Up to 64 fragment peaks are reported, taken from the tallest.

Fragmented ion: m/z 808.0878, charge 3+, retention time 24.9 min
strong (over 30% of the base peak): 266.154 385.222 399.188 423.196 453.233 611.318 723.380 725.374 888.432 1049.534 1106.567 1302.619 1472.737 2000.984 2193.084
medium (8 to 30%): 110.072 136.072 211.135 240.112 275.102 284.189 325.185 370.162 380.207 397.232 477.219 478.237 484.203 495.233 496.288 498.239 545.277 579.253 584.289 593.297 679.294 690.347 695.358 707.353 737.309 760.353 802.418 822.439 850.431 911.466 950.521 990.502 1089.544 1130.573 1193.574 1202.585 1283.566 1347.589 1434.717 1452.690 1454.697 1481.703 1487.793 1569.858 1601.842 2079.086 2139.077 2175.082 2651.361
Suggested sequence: LPNPSVDVKGIGDELYNPETHK
How sure: 0.99
Not ruled out: -
Mods: none
Chemical formula: C107H168N28O36
Monoisotopic mass: 2421.2176 Da
Share of listed intensity explained: 54%
Backbone bonds with an ion: 13 of 21
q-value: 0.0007
Protein match: Polyamine-transporting ATPase 13A3 (ATP13A3, Q9H7F0)
Residues: 334-355
Order not fixed by the main ion series: L1-P2, S5-D7, G10-I11, G12-D13, E14-L15, P18-E19, H21-K22
Annotated peaks: 611.318 y5, 1302.619 y11, 1472.737 y13, 1049.534 y19++, 888.432 y7, 385.222 y3, 399.188 int. PSVD, 1106.567 y20++, 723.380 b7, 2000.984 y18, 725.374 y6, 1130.573 y9, 110.072 imm H, 822.439 b8, 850.431 y15++, 593.297 y5-H2O, 802.418 precursor-NH3+++, 1454.697 y13-H2O, 950.521 b9, 2139.077 b20, 325.185 b3, 990.502 b10-NH3, 707.353 y6-H2O

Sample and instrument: This one is from Homo sapiens. Sample details: run type: fraction series; strain: IHW09063; material: HLA-homozygous B lymphoblastoid cells; medium: RPMI with 15% fetal bovine serum and sodium pyruvate; extract: HLA-DQ-bound peptides (SPVL3 antibody affinity eluate); fraction: RP-HPLC fraction 21. A protease was not used on the sample before the peptides were measured. The instrument was TripleTOF 5600.